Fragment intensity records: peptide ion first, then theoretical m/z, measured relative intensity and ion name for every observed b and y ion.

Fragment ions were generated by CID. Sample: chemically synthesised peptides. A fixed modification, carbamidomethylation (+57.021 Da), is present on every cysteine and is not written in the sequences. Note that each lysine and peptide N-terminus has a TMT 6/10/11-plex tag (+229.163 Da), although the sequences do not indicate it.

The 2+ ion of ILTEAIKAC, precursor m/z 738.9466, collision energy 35
343.254|851 "b1",360.717|11 "y4²⁺",396.236|53 "y5²⁺",
456.338|277 "b2",511.281|32 "y7²⁺",557.386|160 "b3",
607.344|702 "y3",614.407|1000 "b7²⁺",649.926|734 "b8²⁺",
686.429|351 "b4",720.428|489 "y4",757.466|234 "b5",
791.465|309 "y5",870.550|255 "b6",920.507|202 "y6",
1021.555|447 "y7",1134.639|500 "y8",1227.808|11 "b7"

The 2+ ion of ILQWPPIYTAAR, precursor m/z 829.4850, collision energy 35
343.254|170 "b1",418.241|10 "y4",456.338|190 "b2",
581.304|30 "y5",584.397|550 "b3",694.388|30 "y6",
770.476|510 "b4",791.441|80 "y7",867.529|20 "b5",
888.494|1000 "y8",1074.573|360 "y9",1077.666|60 "b7",
1202.632|190 "y10",1240.729|30 "b8",1315.716|270 "y11",
1341.777|10 "b9",1412.814|10 "b10",1483.851|30 "b11"

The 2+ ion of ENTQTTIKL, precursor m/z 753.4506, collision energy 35
359.213|160 "b1",473.256|120 "b2",489.360|360 "y2",
574.303|120 "b3",602.444|150 "y3",687.903|1000 "b8²⁺",
702.362|210 "b4",703.492|220 "y4",803.410|120 "b5",
804.539|270 "y5",904.457|180 "b6",932.598|140 "y6",
1017.541|220 "b7",1033.646|120 "y7",1147.688|250 "y8"

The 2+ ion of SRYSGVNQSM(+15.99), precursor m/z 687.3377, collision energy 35
253.085|80 "y2",317.202|30 "b1",381.144|20 "y3",
440.248|60 "b6²⁺",473.303|70 "b2",495.187|70 "y4",
497.269|270 "b7²⁺",561.299|590 "b8²⁺",604.815|1000 "b9²⁺",
636.367|50 "b3",651.277|30 "y6",723.399|70 "b4",
738.309|20 "y7",780.420|40 "b5",879.489|310 "b6",
901.372|40 "y8",993.531|210 "b7",1057.473|30 "y9",
1121.590|190 "b8",1208.622|100 "b9"

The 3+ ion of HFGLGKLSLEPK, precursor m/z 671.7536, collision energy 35
301.689|40 "y3²⁺",367.229|150 "b1",371.216|50 "b5²⁺",
376.276|220 "y1",458.289|40 "y6²⁺",473.328|700 "y2",
514.298|120 "b2",549.845|240 "b6²⁺",571.319|90 "b3",
602.371|140 "y3",606.387|270 "b7²⁺",636.918|80 "y7²⁺",
649.903|460 "b8²⁺",665.429|310 "y8²⁺",684.403|50 "b4",
706.445|190 "b9²⁺",715.455|100 "y4",721.971|40 "y9²⁺",
741.424|40 "b5",750.482|210 "y10²⁺",770.966|1000 "b10²⁺",
802.487|150 "y5",819.493|50 "b11²⁺",824.016|590 "y11²⁺",
915.571|90 "y6",1540.925|40 "b10"